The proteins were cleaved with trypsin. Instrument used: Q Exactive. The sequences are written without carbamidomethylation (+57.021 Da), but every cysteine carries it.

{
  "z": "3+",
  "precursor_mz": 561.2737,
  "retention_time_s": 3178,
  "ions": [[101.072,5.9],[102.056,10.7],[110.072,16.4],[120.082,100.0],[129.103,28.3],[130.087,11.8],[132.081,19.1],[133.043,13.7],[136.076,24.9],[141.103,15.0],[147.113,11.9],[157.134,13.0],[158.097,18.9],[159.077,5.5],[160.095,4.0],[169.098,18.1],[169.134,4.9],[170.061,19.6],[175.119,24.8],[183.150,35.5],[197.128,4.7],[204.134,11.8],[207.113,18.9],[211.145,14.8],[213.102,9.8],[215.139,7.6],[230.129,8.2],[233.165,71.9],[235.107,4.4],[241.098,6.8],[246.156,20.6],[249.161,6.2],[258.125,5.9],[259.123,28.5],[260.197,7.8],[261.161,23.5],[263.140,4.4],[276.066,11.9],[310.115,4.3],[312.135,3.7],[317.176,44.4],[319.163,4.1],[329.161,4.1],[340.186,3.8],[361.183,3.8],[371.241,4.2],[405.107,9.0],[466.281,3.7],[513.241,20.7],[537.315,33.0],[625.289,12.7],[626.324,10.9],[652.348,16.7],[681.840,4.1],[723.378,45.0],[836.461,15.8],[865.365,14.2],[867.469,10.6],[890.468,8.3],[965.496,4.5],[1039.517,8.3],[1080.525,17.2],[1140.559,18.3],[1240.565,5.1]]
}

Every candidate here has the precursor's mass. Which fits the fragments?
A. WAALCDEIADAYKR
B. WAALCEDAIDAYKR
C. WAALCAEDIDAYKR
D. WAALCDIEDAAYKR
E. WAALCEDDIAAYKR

Candidate A, WAALCDEIADAYKR. For the b and y ions, the match counts are 11 for A, 9 for B, 8 for C, 9 for D and 8 for E.

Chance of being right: 99%
Assigned peaks:
m/z 175.119: y1
m/z 466.281: y3
m/z 537.315: y4
m/z 652.348: y5
m/z 723.378: y6
m/z 836.461: y7
m/z 965.496: y8
m/z 1080.525: y9
m/z 1240.565: y10
m/z 258.125: b2
m/z 329.161: b3
m/z 230.129: a2
m/z 405.107: int CDE
m/z 102.056: imm(E)
m/z 133.043: imm(C(cam))
m/z 136.076: imm(Y)
Likely interfering peptide: FIAPLTGDLQIGHDGK/3 at m/z 561.30, with y1 147.113, y2 204.134, b2 261.161, y3 319.163, y5 513.241, y6 626.324, y8 867.469, y10 1039.517, y11 1140.559